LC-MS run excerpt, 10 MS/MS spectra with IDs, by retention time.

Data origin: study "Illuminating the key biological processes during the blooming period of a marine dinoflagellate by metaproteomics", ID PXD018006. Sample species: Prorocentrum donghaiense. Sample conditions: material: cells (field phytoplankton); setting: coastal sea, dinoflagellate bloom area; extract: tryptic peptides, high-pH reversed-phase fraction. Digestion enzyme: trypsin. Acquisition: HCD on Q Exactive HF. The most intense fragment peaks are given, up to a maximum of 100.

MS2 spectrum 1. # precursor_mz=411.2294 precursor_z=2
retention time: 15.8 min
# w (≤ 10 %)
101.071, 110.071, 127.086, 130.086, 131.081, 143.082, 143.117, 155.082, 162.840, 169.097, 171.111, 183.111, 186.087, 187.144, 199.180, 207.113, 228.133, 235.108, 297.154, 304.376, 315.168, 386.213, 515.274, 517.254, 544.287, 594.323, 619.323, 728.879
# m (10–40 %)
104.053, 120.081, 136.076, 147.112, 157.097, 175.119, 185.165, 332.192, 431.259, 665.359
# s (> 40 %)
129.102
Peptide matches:
  GVAYVGQK, probability 0.99
Fragment annotation:
y1 +K: 147.112
y3 +GQ: 332.192
y4 +V: 431.259
y5 +Y: 594.323
y6 +A: 665.359
b2 +GV: 157.097
b3 +A: 228.133
y1-NH3: 130.086
y3-NH3: 315.168
a2: 129.102
int(VA-CO): 143.117
int(VA): 171.111
int(GQ): 186.087
int(AY-CO): 207.113
int(AY): 235.108
immonium Q: 101.071
immonium Y: 136.076

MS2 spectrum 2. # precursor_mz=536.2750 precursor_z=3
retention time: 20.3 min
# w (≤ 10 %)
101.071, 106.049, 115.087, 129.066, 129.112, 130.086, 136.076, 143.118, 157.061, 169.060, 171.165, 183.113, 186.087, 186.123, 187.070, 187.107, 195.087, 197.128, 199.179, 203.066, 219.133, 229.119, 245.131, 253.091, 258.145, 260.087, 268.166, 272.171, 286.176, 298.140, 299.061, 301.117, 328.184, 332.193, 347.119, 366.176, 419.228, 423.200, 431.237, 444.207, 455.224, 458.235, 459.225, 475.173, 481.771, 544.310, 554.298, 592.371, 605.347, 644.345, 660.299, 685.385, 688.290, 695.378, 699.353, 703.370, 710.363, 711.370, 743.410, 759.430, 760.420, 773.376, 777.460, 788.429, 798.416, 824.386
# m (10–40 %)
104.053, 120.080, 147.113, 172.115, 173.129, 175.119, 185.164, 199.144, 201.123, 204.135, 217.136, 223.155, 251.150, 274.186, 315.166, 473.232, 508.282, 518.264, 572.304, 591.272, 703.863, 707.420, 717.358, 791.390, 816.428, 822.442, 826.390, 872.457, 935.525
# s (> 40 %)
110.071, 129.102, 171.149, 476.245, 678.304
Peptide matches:
  MLKGETGVLSDGSQGK, probability 0.99
Fragment annotation:
y1 +K: 147.113
y2 +G: 204.135
y3 +Q: 332.193
y4 +S: 419.228
y5 +G: 476.245
y6 +D: 591.272
y7 +S: 678.304
y8 +L: 791.390
b2 +ML: 245.131
b7: 717.358
b8 +V: 816.428
y1-H2O: 129.102
y1-NH3: 130.086
y2-H2O: 186.123
y2-NH3: 187.107
y3-NH3: 315.166
y5-H2O: 458.235
y5-NH3: 459.225
y7-H2O: 660.299
y8-H2O: 773.376
y9-H2O: 872.457
b7-H2O: 699.353
b8-H2O: 798.416
a2: 217.136
a8: 788.429
int(TGV): 258.145
int(SDG): 260.087
int(SDGS): 347.119
immonium Q: 101.071
immonium M: 104.053

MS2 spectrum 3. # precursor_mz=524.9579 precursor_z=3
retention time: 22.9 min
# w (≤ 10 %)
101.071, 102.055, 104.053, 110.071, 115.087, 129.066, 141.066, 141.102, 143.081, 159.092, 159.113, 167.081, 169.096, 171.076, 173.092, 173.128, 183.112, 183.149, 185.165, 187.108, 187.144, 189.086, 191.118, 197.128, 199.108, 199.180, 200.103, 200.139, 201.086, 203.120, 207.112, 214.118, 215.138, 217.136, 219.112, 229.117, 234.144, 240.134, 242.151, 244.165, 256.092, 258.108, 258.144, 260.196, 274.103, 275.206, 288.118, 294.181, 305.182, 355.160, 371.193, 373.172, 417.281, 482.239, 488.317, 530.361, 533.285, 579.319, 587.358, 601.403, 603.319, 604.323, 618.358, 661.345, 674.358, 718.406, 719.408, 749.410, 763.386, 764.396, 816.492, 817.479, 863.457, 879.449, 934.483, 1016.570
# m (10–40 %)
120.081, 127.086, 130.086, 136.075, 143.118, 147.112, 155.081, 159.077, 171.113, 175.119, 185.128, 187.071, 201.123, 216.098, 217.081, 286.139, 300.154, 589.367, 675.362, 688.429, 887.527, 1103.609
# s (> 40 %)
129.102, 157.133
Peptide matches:
  AIDAVSEAQVTAAAKK, probability 0.99
Fragment annotation:
y1 +K: 147.112
y2 +K: 275.206
y4 +AA: 417.281
y5 +A: 488.317
y6 +T: 589.367
y7 +V: 688.429
y8 +Q: 816.492
y9 +A: 887.527
y10 +E: 1016.570
y11 +S: 1103.609
b2 +AI: 185.128
b3 +D: 300.154
b4 +A: 371.193
y1-H2O: 129.102
y1-NH3: 130.086
a2: 157.133
int(AAA): 214.118
int(AVS-H2O): 240.134
int(AVS): 258.144
int(DAV): 286.139
int(SEA): 288.118
int(DAVS): 373.172
immonium Q: 101.071
immonium E: 102.055

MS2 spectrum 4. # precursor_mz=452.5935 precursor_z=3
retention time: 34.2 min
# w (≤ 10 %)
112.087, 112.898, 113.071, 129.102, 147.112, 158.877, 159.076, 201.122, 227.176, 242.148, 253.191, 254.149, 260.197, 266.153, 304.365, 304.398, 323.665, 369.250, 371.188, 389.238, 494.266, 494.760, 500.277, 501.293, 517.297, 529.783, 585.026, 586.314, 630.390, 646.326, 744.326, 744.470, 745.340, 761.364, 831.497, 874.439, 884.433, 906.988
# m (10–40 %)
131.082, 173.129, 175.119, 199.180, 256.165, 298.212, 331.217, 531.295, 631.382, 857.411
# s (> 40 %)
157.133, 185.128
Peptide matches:
  LAIAIIDDAERR, probability 0.99
Fragment annotation:
y1 +R: 175.119
y2 +R: 331.217
y4 +AE: 531.295
y4++: 266.153
y5 +D: 646.326
y5++: 323.665
y6 +D: 761.364
y7 +I: 874.439
y8++ +I: 494.266
y9++ +A: 529.783
b2 +LA: 185.128
b3 +I: 298.212
b4 +A: 369.250
y6-NH3: 744.326
y7-NH3: 857.411
a2: 157.133
int(II-CO): 199.180
int(II): 227.176
int(AIA): 256.165
immonium R-NH3: 112.087

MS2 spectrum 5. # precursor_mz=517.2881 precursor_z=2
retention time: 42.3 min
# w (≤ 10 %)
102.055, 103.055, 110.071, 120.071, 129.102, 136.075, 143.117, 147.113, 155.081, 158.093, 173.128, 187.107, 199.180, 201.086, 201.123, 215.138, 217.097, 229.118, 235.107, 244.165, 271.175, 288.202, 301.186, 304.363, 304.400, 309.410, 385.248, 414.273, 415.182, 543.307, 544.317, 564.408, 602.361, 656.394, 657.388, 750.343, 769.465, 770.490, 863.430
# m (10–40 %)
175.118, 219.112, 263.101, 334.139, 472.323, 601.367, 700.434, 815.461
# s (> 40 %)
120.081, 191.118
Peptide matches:
  AFDVEAIIR, probability 0.99
Fragment annotation:
y1 +R: 175.118
y2 +I: 288.202
y4 +AI: 472.323
y5 +E: 601.367
y5++: 301.186
y6 +V: 700.434
y7 +D: 815.461
b2 +AF: 219.112
b3 +D: 334.139
y1-NH3: 158.093
y2-NH3: 271.175
a2: 191.118
int(EA): 201.086
int(VE-CO): 201.123
int(VE): 229.118
int(FD-CO): 235.107
int(FD): 263.101
int(DVEA): 415.182
immonium E: 102.055
immonium F: 120.081

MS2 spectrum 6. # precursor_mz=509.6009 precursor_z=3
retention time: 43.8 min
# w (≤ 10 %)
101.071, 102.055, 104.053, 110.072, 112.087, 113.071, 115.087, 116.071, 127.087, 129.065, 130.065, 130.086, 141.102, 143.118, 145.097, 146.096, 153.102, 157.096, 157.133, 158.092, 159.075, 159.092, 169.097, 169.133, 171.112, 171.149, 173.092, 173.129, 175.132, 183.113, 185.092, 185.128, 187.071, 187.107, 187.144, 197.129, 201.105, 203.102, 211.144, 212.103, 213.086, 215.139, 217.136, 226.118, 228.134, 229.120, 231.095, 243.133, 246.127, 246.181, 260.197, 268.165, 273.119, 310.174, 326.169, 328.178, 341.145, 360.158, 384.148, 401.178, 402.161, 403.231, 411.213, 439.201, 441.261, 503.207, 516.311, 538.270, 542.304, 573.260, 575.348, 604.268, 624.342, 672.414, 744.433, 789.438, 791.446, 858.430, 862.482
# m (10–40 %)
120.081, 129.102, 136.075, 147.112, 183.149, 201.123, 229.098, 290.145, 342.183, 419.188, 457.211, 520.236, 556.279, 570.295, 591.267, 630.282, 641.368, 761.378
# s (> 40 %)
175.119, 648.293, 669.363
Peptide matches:
  VPMIDLPLGATEDR, probability 0.99
Fragment annotation:
y1 +R: 175.119
y2 +D: 290.145
y3 +E: 419.188
y4 +T: 520.236
y5 +A: 591.267
y6 +G: 648.293
y7 +L: 761.378
y8 +P: 858.430
b2 +VP: 197.129
b5 +MID: 556.279
b6 +L: 669.363
y1-NH3: 158.092
y2-NH3: 273.119
y3-H2O: 401.178
y3-NH3: 402.161
y4-NH3: 503.207
y5-H2O: 573.260
y6-H2O: 630.282
b5-H2O: 538.270
a2: 169.133
a6: 641.368
int(GA-CO): 101.071
int(GA): 129.065
int(LG-CO): 143.118
int(AT-CO): 145.097
int(LG): 171.112
int(AT): 173.092
int(LP-CO): 183.149
int(PM-CO): 201.105
int(ID-CO): 201.123
int(TE-CO): 203.102
int(LP): 211.144
int(TE-H2O): 213.086
int(PM): 229.098
int(ID): 229.120
int(TE): 231.095
int(PLG): 268.165
int(DLP): 326.169
int(PMI): 342.183
int(MID): 360.158
int(PMID): 457.211
int(PMIDL): 570.295
immonium E: 102.055
immonium M: 104.053
immonium R-NH3: 112.087

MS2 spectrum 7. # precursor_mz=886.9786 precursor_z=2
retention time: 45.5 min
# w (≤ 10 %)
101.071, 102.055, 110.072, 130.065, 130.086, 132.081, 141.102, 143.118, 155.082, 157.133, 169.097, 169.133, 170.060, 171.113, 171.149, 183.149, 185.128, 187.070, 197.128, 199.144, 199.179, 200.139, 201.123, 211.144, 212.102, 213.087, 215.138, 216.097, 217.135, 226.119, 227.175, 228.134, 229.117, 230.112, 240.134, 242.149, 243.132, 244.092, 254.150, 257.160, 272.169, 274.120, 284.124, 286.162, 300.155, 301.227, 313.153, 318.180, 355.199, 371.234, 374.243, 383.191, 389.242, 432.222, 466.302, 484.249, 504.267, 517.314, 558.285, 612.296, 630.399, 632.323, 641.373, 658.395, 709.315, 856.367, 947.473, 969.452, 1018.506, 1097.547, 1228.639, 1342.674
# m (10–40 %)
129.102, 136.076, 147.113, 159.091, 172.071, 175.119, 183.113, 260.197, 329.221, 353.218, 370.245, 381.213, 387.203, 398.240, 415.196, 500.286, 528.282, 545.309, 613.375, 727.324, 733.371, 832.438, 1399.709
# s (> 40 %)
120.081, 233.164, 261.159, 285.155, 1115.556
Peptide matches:
  LFIGNLPADVTQDELK, probability 0.99
Fragment annotation:
y1 +K: 147.113
y2 +L: 260.197
y3 +E: 389.242
y4 +D: 504.267
y5 +Q: 632.323
y6 +T: 733.371
y7 +V: 832.438
y8 +D: 947.473
y9 +A: 1018.506
y10 +P: 1115.556
y10++: 558.285
y11 +L: 1228.639
y12 +N: 1342.674
y13 +G: 1399.709
b2 +LF: 261.159
b3 +I: 374.243
b5 +GN: 545.309
b6 +L: 658.395
y1-H2O: 129.102
y1-NH3: 130.086
y3-H2O: 371.234
y10-H2O: 1097.547
b5-NH3: 528.282
b6-NH3: 641.373
a2: 233.164
a5: 517.314
a6: 630.399
int(PA-CO): 141.102
int(IG-CO): 143.118
int(PA): 169.097
int(IG): 171.113
int(GN): 172.071
int(VT-H2O): 183.113
int(LP-CO): 183.149
int(AD): 187.070
int(NL-CO): 200.139
int(VT): 201.123
int(LP): 211.144
int(TQ-H2O): 212.102
int(EL-CO): 215.138
int(QD-CO): 216.097
int(NL): 228.134
int(TQ): 230.112
int(EL): 243.132
int(QD): 244.092
int(PAD): 284.124
int(IGN): 285.155
int(FIG): 318.180
int(PADV): 383.191
int(IGNL): 398.240
int(FIGN): 432.222
int(PADVTQ): 612.296
immonium Q: 101.071
immonium E: 102.055
immonium F: 120.081

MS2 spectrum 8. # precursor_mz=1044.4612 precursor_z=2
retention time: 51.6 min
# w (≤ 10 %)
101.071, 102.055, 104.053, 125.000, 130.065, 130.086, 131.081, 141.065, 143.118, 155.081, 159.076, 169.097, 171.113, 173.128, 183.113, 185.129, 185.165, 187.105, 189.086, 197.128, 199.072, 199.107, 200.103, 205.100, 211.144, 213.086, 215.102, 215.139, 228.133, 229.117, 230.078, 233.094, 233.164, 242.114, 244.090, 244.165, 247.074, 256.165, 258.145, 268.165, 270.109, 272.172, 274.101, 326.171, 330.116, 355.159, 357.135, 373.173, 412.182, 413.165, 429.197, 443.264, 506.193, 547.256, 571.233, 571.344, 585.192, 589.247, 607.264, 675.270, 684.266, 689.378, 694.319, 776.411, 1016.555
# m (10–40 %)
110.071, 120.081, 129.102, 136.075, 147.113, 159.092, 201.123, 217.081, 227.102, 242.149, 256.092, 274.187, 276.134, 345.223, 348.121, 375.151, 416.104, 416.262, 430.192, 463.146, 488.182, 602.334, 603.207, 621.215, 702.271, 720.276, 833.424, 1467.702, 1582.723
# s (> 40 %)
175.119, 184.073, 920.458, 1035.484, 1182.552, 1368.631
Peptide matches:
  GTDTMDVWFDSGSSWAAVR, probability 0.99
Fragment annotation:
y1 +R: 175.119
y2 +V: 274.187
y3 +A: 345.223
y4 +A: 416.262
y5 +W: 602.334
y6 +S: 689.378
y7 +S: 776.411
y8 +G: 833.424
y9 +S: 920.458
y10 +D: 1035.484
y11 +F: 1182.552
y12 +W: 1368.631
y13 +V: 1467.702
y14 +D: 1582.723
b2 +GT: 159.076
b3 +D: 274.101
b4 +T: 375.151
b5 +M: 506.193
b6 +D: 621.215
b2-H2O: 141.065
b3-H2O: 256.092
b4-H2O: 357.135
b5-H2O: 488.182
b6-H2O: 603.207
b7-H2O: 702.271
a2: 131.081
int(AV-CO): 143.118
int(AV): 171.113
int(DV-CO): 187.105
int(TD-CO): 189.086
int(TD-H2O): 199.072
int(TM-CO): 205.100
int(DV): 215.102
int(TD): 217.081
int(TM): 233.094
int(AAV): 242.149
int(MD): 247.074
int(DTM): 348.121
int(DTMD): 463.146
immonium M: 104.053
immonium F: 120.081
immonium W: 159.092

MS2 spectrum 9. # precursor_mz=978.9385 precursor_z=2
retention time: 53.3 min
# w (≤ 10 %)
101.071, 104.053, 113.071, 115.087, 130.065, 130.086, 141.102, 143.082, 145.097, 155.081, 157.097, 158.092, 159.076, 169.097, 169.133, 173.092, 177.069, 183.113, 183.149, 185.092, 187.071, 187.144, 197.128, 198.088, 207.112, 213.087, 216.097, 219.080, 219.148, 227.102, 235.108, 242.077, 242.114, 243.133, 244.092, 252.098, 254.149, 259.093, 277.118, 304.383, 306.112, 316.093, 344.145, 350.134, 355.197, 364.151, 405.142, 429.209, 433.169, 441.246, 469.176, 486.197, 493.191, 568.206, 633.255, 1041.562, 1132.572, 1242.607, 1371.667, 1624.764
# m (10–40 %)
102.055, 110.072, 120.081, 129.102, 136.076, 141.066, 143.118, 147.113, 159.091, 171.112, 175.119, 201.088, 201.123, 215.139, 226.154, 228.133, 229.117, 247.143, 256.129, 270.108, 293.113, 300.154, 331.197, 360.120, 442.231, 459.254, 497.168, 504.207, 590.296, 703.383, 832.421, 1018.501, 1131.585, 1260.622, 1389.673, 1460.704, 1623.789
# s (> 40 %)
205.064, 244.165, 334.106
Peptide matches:
  M(+15.99)GEYAEELWELMQSPK, probability 0.99
Fragment annotation:
y1 +K: 147.113
y2 +P: 244.165
y3 +S: 331.197
y4 +Q: 459.254
y5 +M: 590.296
y6 +L: 703.383
y7 +E: 832.421
y8 +W: 1018.501
y9 +L: 1131.585
y10 +E: 1260.622
y11 +E: 1389.673
y12 +A: 1460.704
b2 +M(+15.99)G: 205.064
b3 +E: 334.106
b4 +Y: 497.168
b5 +A: 568.206
y1-H2O: 129.102
y1-NH3: 130.086
y2-H2O: 226.154
y4-H2O: 441.246
y4-NH3: 442.231
y10-H2O: 1242.607
y11-H2O: 1371.667
b2-CH4SO: 141.066
b3-CH4SO: 270.108
b3-H2O: 316.093
b4-CH4SO: 433.169
b5-CH4SO: 504.207
a2: 177.069
a3: 306.112
a4: 469.176
int(SP-CO): 157.097
int(GE-CO): 159.076
int(AE-CO): 173.092
int(SP): 185.092
int(GE): 187.071
int(QS-H2O): 198.088
int(AE): 201.088
int(YA-CO): 207.112
int(EL-CO): 215.139
int(QS): 216.097
int(YA): 235.108
int(EL): 243.133
int(EE): 259.093
int(EY): 293.113
int(GEY): 350.134
int(EYA): 364.151
int(EYAE): 493.191
immonium Q: 101.071
immonium E: 102.055
immonium M: 104.053
immonium Y: 136.076
immonium W: 159.091

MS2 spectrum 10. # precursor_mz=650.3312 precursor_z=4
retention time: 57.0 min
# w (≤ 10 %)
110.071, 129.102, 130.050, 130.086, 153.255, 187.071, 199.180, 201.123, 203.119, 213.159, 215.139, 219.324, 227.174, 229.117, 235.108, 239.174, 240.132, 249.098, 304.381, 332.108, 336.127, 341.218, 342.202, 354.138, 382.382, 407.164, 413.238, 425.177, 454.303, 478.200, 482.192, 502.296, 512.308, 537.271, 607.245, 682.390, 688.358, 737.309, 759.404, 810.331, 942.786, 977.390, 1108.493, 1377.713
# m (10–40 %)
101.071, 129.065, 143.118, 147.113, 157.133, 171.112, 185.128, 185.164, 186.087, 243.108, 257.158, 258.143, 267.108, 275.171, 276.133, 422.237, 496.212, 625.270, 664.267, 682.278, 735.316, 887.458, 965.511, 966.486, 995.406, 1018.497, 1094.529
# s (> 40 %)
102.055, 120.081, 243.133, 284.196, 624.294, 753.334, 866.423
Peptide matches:
  EHSAAEGAGQGIIGLLEVIESDFQK, probability 0.99
Fragment annotation:
y1 +K: 147.113
y2 +Q: 275.171
y3 +F: 422.237
y4 +D: 537.271
y5 +S: 624.294
y6 +E: 753.334
y7 +I: 866.423
y9 +EV: 1094.529
y12 +GLL: 1377.713
b2 +EH: 267.108
b3 +S: 354.138
b4 +A: 425.177
b5 +A: 496.212
b7 +EG: 682.278
b9 +AG: 810.331
b11 +QG: 995.406
b12 +I: 1108.493
y1-H2O: 129.102
y1-NH3: 130.086
y2-H2O: 257.158
y2-NH3: 258.143
b2-H2O: 249.098
b3-H2O: 336.127
b4-H2O: 407.164
b5-H2O: 478.200
b6-H2O: 607.245
b7-H2O: 664.267
b8-H2O: 735.316
b11-H2O: 977.390
a1: 102.055
int(GA): 129.065
int(GI-CO): 143.118
int(GI): 171.112
int(VI-CO): 185.164
int(GQ): 186.087
int(EG): 187.071
int(II-CO): 199.180
int(EV-CO): 201.123
int(VI): 213.159
int(LE-CO): 215.139
int(II): 227.174
int(EV): 229.117
int(GQG): 243.108
int(LE): 243.133
int(FQ): 276.133
int(GII): 284.196
int(ESD): 332.108
int(GIIG): 341.218
int(LEV): 342.202
int(GLLE): 413.238
immonium Q: 101.071
immonium H: 110.071
immonium F: 120.081